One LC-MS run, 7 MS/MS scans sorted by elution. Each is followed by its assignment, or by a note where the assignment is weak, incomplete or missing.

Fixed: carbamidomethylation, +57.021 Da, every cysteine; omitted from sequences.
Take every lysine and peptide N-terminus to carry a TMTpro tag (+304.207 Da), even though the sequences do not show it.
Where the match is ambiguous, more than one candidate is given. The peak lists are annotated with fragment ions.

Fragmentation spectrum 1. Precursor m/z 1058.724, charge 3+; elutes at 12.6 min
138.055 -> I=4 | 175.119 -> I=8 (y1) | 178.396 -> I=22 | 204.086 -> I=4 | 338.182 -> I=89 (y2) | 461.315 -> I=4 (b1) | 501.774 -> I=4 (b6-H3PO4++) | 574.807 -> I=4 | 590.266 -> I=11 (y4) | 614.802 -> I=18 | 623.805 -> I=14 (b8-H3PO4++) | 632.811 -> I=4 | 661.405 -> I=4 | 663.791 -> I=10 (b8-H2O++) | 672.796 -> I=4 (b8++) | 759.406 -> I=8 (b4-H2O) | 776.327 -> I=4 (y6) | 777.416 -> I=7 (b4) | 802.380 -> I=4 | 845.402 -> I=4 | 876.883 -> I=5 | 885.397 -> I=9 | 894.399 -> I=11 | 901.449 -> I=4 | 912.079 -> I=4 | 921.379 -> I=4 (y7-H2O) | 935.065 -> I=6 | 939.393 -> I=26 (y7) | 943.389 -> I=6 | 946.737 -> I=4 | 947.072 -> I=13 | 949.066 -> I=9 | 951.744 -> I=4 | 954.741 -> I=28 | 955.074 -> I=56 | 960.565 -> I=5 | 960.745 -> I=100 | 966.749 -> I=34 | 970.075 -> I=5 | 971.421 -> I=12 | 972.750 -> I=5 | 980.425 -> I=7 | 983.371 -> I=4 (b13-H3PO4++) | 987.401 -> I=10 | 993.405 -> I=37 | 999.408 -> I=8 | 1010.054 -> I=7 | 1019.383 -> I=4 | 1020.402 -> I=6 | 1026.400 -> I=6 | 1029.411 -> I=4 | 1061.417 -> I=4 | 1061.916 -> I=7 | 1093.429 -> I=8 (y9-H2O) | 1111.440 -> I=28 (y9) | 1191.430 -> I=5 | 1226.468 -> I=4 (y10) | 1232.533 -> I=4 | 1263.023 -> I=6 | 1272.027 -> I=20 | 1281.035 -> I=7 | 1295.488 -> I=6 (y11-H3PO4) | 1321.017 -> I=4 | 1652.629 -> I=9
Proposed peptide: RNSDRS[Phospho]EDGY[Phospho]HS[Phospho]DGDYGEHDYR [80%] / RNS[Phospho]DRSEDGY[Phospho]HS[Phospho]DGDYGEHDYR [15%] / RNS[Phospho]DRS[Phospho]EDGYHS[Phospho]DGDYGEHDYR [5%]
Too few site-determining ions to place the modification firmly.

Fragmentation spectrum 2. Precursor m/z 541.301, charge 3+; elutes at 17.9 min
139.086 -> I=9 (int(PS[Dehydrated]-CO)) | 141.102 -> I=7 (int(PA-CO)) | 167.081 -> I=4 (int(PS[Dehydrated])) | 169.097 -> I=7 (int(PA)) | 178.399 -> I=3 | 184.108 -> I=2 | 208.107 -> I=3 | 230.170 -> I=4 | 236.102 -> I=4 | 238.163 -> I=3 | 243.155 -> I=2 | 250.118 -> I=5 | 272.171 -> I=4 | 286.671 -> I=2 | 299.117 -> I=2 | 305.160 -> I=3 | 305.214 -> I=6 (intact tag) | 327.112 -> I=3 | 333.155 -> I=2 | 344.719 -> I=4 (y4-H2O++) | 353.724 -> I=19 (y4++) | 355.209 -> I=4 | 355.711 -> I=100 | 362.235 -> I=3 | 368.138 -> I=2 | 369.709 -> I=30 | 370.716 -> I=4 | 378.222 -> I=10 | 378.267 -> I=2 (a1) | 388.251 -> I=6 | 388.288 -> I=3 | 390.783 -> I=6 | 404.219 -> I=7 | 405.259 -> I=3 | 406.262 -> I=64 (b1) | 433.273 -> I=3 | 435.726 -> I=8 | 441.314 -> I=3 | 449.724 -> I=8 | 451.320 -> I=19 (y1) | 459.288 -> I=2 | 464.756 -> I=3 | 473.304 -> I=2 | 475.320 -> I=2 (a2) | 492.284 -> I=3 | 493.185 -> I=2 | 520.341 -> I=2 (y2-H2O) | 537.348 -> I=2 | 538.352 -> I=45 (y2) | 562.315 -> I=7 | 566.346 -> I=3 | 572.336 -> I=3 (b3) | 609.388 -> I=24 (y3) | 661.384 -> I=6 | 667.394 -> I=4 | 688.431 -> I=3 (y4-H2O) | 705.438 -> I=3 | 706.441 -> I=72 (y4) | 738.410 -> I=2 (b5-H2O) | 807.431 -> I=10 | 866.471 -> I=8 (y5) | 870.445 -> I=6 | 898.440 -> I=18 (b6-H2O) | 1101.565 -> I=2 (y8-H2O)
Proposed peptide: TPS[Dehydrated]SPCPASK [75%] / TPSS[Dehydrated]PCPASK [10%]
Too few site-determining ions to place the modification firmly.

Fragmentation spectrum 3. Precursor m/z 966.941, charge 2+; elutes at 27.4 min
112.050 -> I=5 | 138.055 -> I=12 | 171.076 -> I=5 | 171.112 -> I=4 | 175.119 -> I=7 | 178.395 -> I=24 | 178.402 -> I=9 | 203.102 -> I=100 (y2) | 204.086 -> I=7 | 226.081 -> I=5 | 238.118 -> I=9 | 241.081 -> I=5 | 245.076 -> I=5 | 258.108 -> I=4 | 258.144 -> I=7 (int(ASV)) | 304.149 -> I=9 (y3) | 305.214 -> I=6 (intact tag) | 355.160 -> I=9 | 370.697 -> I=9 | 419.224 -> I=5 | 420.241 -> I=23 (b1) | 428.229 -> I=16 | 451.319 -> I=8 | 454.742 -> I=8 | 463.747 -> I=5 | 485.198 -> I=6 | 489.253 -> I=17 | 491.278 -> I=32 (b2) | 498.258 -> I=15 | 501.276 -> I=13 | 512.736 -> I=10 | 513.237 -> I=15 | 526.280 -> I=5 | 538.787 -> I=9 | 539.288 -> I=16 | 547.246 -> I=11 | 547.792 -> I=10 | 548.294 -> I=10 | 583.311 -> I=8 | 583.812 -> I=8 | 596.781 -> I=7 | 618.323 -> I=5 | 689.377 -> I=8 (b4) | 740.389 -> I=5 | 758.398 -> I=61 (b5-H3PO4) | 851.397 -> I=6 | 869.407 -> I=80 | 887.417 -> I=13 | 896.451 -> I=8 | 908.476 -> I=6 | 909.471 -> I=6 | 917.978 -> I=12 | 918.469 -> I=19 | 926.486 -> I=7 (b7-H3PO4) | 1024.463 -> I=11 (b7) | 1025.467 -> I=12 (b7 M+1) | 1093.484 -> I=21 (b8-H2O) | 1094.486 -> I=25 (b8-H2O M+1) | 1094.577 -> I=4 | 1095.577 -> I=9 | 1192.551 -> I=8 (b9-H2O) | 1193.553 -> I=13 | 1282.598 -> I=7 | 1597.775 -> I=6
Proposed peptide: DAPTS[Phospho]PASVASSSSTPS [90%]

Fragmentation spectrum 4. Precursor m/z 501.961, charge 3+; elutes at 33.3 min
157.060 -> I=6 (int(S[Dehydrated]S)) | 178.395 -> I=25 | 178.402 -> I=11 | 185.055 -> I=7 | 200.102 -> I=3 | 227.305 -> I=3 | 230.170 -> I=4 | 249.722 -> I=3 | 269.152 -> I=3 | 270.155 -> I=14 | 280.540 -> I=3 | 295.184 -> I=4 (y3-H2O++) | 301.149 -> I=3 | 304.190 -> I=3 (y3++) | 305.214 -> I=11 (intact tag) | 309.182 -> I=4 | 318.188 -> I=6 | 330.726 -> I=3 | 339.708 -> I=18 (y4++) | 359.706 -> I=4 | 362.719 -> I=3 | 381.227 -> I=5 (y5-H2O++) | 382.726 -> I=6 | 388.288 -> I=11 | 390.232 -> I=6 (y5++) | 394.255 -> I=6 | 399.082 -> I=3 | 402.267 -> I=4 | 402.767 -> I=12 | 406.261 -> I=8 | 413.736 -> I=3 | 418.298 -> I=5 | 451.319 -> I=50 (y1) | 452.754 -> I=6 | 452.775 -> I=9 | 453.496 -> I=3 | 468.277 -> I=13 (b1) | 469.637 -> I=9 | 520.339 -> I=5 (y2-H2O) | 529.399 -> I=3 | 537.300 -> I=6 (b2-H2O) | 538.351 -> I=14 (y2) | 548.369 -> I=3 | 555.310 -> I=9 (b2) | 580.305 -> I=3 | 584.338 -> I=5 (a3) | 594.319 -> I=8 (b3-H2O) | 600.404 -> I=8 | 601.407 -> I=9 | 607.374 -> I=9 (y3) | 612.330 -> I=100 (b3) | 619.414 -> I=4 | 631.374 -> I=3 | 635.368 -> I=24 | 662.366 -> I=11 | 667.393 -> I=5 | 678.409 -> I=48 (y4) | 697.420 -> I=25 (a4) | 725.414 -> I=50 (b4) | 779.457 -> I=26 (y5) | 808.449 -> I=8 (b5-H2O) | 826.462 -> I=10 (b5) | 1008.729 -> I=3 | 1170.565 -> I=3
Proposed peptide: YSGLTAS[Dehydrated]SK [85%] / other [15%]

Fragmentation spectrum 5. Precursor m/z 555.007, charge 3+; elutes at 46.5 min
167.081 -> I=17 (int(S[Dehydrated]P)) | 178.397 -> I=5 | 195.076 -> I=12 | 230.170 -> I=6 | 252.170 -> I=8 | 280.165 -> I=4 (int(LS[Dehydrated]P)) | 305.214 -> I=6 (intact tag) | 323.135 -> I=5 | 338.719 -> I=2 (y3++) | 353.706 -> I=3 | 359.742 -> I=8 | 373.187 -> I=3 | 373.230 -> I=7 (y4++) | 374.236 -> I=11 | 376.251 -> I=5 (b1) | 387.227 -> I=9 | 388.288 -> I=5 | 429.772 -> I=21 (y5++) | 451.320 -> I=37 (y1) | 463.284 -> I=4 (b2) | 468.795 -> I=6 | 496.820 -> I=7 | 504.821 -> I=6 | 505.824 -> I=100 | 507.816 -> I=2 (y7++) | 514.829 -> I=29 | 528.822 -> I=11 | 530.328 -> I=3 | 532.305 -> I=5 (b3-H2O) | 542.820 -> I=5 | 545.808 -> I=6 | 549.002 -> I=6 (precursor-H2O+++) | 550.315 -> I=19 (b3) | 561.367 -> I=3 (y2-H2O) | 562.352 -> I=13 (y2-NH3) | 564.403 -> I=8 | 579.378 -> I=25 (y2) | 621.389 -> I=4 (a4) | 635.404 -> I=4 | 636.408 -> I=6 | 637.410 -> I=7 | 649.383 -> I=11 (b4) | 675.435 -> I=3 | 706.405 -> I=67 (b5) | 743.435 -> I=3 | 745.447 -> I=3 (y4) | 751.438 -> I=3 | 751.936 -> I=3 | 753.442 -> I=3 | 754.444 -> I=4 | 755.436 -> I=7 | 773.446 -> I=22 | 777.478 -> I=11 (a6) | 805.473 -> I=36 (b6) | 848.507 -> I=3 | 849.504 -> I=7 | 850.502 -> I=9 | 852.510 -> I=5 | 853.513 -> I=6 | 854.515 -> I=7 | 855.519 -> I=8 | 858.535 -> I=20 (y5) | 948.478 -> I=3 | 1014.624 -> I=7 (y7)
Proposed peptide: ASSVGVLS[Dehydrated]PQK [90%]

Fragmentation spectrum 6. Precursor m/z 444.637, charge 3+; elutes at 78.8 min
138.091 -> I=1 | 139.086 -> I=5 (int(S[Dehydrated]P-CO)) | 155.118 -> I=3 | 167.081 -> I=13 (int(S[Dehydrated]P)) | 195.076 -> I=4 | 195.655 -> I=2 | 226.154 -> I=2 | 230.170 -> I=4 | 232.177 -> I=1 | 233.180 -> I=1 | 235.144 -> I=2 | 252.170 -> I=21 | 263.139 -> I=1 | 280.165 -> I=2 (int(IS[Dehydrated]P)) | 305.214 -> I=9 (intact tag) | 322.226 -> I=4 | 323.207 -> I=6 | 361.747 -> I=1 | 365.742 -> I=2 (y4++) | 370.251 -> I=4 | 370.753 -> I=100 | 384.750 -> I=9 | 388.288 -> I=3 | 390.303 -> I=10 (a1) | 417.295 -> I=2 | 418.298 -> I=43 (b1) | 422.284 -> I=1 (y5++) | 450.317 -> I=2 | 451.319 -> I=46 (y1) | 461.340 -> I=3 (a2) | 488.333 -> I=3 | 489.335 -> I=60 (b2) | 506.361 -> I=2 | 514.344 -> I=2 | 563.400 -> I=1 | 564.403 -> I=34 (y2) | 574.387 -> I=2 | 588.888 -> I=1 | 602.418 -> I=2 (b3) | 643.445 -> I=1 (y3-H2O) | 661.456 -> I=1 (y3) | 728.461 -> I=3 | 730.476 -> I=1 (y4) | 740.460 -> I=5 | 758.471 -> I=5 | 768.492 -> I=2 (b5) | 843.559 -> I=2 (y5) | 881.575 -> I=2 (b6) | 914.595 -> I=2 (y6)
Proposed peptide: IAIS[Dehydrated]PLK [85%] / other [15%]

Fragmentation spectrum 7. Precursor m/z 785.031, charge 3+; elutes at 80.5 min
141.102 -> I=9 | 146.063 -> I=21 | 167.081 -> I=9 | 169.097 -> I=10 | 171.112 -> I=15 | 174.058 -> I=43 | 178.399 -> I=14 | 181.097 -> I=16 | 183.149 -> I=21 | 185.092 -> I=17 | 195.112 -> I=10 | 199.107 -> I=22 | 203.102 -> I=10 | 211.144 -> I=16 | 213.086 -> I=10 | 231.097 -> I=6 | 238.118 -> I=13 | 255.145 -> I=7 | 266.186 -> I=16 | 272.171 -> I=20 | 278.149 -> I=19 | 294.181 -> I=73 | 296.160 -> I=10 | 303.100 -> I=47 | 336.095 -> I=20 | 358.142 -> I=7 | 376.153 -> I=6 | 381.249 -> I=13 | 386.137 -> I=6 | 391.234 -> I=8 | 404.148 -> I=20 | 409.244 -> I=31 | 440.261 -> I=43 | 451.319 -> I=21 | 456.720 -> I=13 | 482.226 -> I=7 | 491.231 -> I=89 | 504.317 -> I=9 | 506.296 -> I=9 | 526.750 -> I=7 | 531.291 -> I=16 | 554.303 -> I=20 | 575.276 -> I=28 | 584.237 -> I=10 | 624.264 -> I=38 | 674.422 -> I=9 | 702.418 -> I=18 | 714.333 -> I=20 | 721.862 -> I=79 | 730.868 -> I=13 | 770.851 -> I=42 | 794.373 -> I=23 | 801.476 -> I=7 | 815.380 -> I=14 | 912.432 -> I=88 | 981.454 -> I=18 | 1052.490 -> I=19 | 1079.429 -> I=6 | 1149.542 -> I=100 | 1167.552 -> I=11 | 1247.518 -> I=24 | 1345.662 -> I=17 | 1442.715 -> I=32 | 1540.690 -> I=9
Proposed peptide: unassigned

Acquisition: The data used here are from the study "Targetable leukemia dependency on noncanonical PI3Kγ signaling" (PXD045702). Sample from Homo sapiens. Recorded for this sample: extract: phosphopeptide enrichment (Fe-NTA). enzyme=trypsin. Fragment spectra were generated by HCD and measured on Orbitrap Fusion Lumos.